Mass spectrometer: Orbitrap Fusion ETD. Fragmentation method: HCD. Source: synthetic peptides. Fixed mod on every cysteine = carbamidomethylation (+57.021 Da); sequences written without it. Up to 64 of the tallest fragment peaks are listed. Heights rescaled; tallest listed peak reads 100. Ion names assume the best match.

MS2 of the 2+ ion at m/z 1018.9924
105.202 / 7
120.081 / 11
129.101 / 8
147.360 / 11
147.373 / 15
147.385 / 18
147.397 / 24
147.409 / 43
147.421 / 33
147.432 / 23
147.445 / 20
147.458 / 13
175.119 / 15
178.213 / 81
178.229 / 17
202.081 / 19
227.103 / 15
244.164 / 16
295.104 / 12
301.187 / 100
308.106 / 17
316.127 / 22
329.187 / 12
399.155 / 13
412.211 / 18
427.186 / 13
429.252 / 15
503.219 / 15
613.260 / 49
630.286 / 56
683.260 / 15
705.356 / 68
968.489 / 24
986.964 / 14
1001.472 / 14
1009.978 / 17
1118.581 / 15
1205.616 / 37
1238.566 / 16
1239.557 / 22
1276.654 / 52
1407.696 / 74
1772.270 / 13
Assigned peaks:
| m/z | ion |
|---|---|
| 301.187 | y3 +PGK |
| 705.356 | y6 +FEQ |
| 1118.581 | y10 |
| 1205.616 | y11 +S |
| 1276.654 | y12 +A |
| 1407.696 | y13 +M |
| 202.081 | b2 +NS |
| 316.127 | b3 +N |
| 630.286 | b6 +TNV |
| 129.101 | y1-H2O |
| 613.260 | b6-NH3 |
| 1009.978 | p-H2O 2+ |
| 120.081 | imm. F |
Proposed peptide: NSNTNVMASVNTVFEQPGK
Chance of being right: 99%
Next best: nothing close
Modifications: none; Calculated mass: 2035.9633 Da; Error: +3.4 ppm; Explained intensity: 47%; Order taken from the database: N1-S2, T4-V6, V10-V13, F14-Q16, P17-K19